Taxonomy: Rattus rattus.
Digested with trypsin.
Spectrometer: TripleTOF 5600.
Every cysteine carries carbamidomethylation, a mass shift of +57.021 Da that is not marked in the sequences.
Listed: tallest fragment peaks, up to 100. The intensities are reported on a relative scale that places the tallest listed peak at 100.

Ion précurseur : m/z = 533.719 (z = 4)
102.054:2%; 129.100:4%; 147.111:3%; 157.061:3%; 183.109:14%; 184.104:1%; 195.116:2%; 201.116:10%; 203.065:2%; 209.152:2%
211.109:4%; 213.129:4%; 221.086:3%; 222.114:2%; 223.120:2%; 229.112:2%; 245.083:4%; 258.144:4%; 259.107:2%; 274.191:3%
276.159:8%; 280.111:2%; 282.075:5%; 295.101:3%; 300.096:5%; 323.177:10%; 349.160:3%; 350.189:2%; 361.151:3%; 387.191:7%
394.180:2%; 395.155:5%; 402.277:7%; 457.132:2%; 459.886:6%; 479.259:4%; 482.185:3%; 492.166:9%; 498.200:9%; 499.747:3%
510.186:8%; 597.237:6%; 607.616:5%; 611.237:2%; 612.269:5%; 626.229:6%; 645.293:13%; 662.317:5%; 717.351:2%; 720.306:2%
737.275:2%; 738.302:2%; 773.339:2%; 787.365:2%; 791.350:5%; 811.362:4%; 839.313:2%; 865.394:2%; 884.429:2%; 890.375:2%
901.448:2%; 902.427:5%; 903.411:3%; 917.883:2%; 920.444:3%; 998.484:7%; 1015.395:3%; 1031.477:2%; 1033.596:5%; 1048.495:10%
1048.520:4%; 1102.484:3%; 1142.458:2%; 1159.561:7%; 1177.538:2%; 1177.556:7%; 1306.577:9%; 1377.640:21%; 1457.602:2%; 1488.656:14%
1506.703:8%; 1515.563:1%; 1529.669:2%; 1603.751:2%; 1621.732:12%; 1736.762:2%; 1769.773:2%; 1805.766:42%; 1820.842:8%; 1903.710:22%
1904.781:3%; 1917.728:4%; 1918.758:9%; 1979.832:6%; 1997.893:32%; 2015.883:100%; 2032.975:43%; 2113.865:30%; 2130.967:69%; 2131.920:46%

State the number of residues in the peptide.
17 residues in total.

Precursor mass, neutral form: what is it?
That works out to 2130.847 Da: (m/z − 1.00728) × 4.

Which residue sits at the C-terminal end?
K = lysine.

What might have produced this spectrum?
#1 EVS(ph)DDEAEEKEEKEEEK - 0.99

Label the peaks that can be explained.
{"a1": 102.054, "y1": 147.111, "b2-H2O": 211.109, "y2-H2O": 258.144, "y4-NH3 2+": 259.107, "y2": 276.159, "y3-H2O": 387.191, "y11 3+": 459.886, "y10-NH3 2+": 645.293, "y13 2+": 811.362, "y7-H2O": 902.427, "y7-NH3": 903.411, "y8-NH3": 1031.477, "y8": 1048.520, "y9-H2O": 1159.561, "y9": 1177.556, "y10": 1306.577, "y11": 1377.640, "y12-H2O": 1488.656, "y12": 1506.703, "y13": 1621.732, "y14": 1736.762, "y15-H3PO4": 1805.766, "y15": 1903.710}